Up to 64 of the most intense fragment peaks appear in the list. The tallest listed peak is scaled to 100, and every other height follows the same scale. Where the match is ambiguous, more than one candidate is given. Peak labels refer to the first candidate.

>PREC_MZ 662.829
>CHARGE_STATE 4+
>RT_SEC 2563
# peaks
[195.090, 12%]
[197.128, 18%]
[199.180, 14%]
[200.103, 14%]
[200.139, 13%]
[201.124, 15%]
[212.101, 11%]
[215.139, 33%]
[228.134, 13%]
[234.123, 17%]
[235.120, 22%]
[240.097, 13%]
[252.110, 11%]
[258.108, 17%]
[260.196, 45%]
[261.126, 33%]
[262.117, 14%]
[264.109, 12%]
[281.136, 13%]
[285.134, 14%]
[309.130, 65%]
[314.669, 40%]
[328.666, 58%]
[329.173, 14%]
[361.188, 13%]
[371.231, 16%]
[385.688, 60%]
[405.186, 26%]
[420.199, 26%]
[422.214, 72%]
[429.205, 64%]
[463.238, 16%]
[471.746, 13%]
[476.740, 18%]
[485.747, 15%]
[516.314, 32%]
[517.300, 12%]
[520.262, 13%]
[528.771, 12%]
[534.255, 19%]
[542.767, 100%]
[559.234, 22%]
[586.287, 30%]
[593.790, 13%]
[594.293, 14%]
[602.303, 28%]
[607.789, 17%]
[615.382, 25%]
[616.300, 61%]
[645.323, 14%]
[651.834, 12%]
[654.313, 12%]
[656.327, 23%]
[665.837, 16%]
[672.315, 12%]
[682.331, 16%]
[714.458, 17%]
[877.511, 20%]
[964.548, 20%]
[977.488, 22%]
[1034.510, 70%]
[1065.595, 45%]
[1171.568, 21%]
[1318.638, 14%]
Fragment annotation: 260.196 [y2 +IK]; 517.300 [y4 +QE]; 977.488 [y10]; 1034.510 [y11 +G]; 1171.568 [y12 +H]; 586.287 [y12 2+]; 1318.638 [y13 +F]; 195.090 [b1 +[+57.0215]-H]; 309.130 [b2 +N]; 422.214 [b3 +L]; 656.327 [b5 +PH]; 328.666 [b5 2+]; 385.688 [b6 2+ +N]; 429.205 [b7 2+ +S]; 485.747 [b8 2+ +L]; 542.767 [b9 2+ +N]; 616.300 [b10 2+ +F]; 665.837 [b11 2+ +V]; 371.231 [y3-H2O]; 405.186 [b3-NH3]; 420.199 [b7-H2O 2+]; 476.740 [b8-H2O 2+]; 534.255 [b9-NH3 2+]; 607.789 [b10-NH3 2+]; 281.136 [a2]; 200.103 [internal AQ]; 200.139 [internal NL-CO]; 201.124 [internal SL]; 228.134 [internal NL]; 234.123 [internal NF-CO]; 235.120 [internal PH]; 240.097 [internal QE-H2O]; 252.110 [internal HN]; 258.108 [internal QE]; 262.117 [internal NF]; 285.134 [internal FH]; 361.188 [internal NFV]
Best match: [+57.0215]-HNLPHNSLNFVFHGGSGSTAQEIK - weak, 45%; alternatively H[+57.0215]NLPHNSLNFVFHGGSGSTAQEIK - weak, 40%
Same sequence; the site is what is uncertain.
Protein: Fructose-bisphosphate aldolase class 2 (fbaA, P0AB72); Observed mass: 2647.287 Da

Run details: Species sampled: Escherichia coli. Peptides were generated by digestion with trypsin. For these measurements the instrument was Q Exactive and fragmentation was done by HCD.